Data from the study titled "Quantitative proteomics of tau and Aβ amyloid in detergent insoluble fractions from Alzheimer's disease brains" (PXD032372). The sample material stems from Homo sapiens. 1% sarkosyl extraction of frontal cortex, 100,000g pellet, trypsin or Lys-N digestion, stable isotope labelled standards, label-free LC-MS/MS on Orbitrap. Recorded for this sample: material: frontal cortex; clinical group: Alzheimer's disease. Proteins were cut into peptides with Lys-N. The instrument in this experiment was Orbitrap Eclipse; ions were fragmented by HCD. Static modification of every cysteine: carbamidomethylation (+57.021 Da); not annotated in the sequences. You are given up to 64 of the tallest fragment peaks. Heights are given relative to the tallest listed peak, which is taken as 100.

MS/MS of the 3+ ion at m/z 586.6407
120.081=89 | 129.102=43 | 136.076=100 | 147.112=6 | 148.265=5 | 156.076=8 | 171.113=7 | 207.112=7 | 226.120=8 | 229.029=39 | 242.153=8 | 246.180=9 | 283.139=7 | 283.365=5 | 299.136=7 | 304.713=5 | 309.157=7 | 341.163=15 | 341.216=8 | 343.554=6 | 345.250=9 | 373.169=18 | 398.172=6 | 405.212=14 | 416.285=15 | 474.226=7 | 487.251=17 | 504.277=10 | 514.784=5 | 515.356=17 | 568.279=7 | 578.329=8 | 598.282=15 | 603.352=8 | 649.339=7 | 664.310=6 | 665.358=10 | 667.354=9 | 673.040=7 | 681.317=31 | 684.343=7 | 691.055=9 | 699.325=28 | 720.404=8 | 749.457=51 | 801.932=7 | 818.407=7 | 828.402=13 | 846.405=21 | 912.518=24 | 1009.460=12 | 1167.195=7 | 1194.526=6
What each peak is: 147.112 (y1 +K), 246.180 (y2 +V), 345.250 (y3 +V), 416.285 (y4 +A), 515.356 (y5 +V), 749.457 (y7 +YA), 912.518 (y8 +Y), 373.169 (b3 +KED), 598.282 (b5 +PQ), 699.325 (b6 +T), 846.405 (b7 +F), 1009.460 (b8 +Y), 129.102 (y1-H2O), 681.317 (b6-H2O), 341.163 (b6-H2O++), 828.402 (b7-H2O), 818.407 (a7), 171.113 (int(AV)), 226.120 (int(PQ)), 341.216 (int(AVAV)), 398.172 (int(YYA)), 405.212 (int(YAVA)), 120.081 (imm F), 136.076 (imm Y)
Best candidate: KEDPQTFYYAVAVVK (prob. 99%)
Modified residues: none | Molecular formula: C83H124N18O24 | Calculated monoisotopic mass: 1756.9036 Da | Error: -1.9 ppm | Explained intensity: 70% | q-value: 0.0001 | Protein: Serotransferrin (TF, P02787) | Position in protein: 107-121 | Precursor neutral mass: 1756.900 Da | Residues whose order the peaks leave open: K1-D3, P4-Q5, Y9-A10